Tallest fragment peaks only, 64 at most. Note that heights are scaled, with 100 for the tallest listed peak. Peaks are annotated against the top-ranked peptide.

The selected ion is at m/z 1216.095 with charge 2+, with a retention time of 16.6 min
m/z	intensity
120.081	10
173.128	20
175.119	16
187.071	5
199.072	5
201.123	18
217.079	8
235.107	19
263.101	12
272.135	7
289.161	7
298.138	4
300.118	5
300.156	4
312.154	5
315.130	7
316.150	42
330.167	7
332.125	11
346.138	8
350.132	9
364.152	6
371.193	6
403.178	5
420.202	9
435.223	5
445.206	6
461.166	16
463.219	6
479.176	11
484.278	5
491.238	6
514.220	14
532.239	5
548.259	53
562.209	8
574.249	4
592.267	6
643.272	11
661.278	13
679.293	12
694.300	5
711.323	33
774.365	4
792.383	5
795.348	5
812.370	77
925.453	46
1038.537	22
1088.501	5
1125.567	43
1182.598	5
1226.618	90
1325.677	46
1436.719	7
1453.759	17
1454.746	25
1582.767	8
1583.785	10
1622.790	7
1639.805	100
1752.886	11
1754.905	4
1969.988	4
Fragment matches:
- 175.119: y1 +R
- 289.161: y2 +N
- 420.202: y3 +M
- 491.238: y4 +A
- 548.259: y5 +G
- 711.323: y6 +Y
- 812.370: y7 +T
- 925.453: y8 +I
- 1038.537: y9 +L
- 1125.567: y10 +S
- 1226.618: y11 +T
- 1325.677: y12 +V
- 1639.805: y15 +GEQ
- 1752.886: y16 +I
- 201.123: b2 +TV
- 316.150: b3 +D
- 463.219: b4 +F
- 679.293: b6 +SE
- 792.383: b7 +I
- 272.135: y2-NH3
- 403.178: y3-NH3
- 694.300: y6-NH3
- 795.348: y7-NH3
- 1436.719: y13-NH3
- 1622.790: y15-NH3
- 298.138: b3-H2O
- 445.206: b4-H2O
- 532.239: b5-H2O
- 661.278: b6-H2O
- 774.365: b7-H2O
- 173.128: a2
- 435.223: a4
- 187.071: internal GE
- 235.107: internal FS
- 263.101: internal DF
- 300.156: internal EIG
- 312.154: internal SEI-H2O
- 315.130: internal GEQ
- 330.167: internal SEI
- 332.125: internal DFS-H2O
- 346.138: internal FSE-H2O
- 350.132: internal DFS
- 364.152: internal FSE
- 479.176: internal DFSE
- 120.081: F immonium
ID: TVDFSEIGEQVTSLITYGAMNR
Assignment confidence: very strong, 99%
PTMs: none
Calculated mass: 2430.1737 Da
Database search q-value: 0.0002
Neutral mass: 2430.175 Da
Residues whose order the peaks leave open: T1-V2, S5-E6, G8-Q10

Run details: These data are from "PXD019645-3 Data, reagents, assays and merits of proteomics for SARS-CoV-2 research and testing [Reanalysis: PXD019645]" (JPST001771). The study provides deep proteomes of cell line models used in SARS-CoV-2 research (Calu-3, Caco-2, ACE2-transfected A549, Vero E6) and follows proteome changes upon SARS-CoV-2 infection of Vero E6 cells. It also builds spectral libraries for DIA and PRM assays of viral proteins. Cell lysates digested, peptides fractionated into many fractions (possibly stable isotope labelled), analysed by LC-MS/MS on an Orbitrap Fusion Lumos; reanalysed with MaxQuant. Sample conditions: material: cells. Peptides were produced with trypsin as the protease. Data acquired on Orbitrap Fusion Lumos.